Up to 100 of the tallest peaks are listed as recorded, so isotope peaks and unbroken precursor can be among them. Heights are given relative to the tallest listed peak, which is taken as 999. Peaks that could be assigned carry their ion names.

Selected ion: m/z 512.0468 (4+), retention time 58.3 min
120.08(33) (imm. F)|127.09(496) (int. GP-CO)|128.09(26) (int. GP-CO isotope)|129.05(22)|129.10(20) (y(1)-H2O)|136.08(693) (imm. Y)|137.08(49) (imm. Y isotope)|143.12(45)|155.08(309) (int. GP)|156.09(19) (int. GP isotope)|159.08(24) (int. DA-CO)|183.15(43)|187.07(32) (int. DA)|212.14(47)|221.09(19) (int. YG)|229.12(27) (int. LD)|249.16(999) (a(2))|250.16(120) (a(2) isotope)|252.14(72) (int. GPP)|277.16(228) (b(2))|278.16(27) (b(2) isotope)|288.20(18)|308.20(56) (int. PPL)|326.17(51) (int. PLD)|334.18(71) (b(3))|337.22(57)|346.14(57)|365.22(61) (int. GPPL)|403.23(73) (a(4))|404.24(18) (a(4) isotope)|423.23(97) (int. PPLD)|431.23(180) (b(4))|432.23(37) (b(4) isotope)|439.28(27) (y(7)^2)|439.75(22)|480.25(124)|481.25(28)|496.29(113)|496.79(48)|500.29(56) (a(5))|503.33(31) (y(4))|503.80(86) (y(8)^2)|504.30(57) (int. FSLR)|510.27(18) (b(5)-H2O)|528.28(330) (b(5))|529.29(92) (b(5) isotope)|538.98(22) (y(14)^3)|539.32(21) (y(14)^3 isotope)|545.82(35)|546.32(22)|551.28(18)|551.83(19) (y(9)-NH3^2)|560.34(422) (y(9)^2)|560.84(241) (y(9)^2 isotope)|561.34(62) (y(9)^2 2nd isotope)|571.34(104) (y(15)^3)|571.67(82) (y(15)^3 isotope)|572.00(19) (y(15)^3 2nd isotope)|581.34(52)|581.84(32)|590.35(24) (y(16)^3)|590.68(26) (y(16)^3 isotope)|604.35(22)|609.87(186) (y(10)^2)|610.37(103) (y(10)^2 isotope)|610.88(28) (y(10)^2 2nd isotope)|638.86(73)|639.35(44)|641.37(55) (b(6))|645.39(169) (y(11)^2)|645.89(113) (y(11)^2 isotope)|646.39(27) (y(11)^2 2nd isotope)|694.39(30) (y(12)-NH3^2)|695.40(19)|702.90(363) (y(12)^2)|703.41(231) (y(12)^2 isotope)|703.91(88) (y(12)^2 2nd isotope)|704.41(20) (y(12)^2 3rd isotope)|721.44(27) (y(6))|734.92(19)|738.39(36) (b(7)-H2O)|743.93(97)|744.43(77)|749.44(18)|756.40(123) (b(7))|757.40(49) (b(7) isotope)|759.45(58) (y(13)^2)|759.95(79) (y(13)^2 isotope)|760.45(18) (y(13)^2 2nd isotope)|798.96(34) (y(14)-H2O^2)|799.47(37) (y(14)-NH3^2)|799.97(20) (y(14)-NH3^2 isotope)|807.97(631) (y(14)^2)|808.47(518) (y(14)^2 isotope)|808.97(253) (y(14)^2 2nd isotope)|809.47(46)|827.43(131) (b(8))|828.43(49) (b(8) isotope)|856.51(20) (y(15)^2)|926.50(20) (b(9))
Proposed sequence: LYGPPLDAVLERAFSLRK
ID confidence: very high
Calculated monoisotopic mass: 2044.1469 Da | Share of listed intensity explained: 88% | Cleavages seen: 12 of 17 | Protein match: ATP-dependent (S)-NAD(P)H-hydrate dehydratase (NAXD, Q8IW45)

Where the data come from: Taxon: Homo sapiens. The fragments were produced by HCD.